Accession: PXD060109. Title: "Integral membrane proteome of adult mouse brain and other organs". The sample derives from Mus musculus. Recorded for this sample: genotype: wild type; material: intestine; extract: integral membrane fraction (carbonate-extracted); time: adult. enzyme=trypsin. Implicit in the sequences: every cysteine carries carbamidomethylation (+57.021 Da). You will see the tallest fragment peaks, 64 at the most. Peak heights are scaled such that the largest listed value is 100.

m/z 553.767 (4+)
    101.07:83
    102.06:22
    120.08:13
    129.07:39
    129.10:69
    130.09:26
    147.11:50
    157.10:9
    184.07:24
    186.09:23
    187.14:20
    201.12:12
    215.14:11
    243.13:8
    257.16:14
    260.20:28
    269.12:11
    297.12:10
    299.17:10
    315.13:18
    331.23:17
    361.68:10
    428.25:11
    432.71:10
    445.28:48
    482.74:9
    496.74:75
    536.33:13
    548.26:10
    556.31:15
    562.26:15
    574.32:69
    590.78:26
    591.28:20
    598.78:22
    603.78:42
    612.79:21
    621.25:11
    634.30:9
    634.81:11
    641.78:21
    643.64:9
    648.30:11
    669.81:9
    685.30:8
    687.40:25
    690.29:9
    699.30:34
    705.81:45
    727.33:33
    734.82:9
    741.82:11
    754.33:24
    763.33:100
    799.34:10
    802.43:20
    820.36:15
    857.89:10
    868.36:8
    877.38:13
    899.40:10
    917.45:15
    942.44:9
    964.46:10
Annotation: y1 +K (147.11); y2 +L (260.20); y3 +A (331.23); y4 +N (445.28); y5 +E (574.32); y6 +L (687.40); y7 +D (802.43); y8 +D (917.45); y17++ (964.46); b2 +GA (129.07); b3 +G (186.09); y1-H2O (129.10); y1-NH3 (130.09); y4-NH3 (428.25); y5-H2O (556.31); y13-H2O++ (741.82); a2 (101.07); int(ENA-H2O) (297.12); int(ENA) (315.13); immonium E (102.06)
Suggested sequence: GAGVTLNVLEMTADDLENALK with a calcium ion in place of two protons (+37.947 Da) (unlocalised)
ID confidence: fairly high, 90%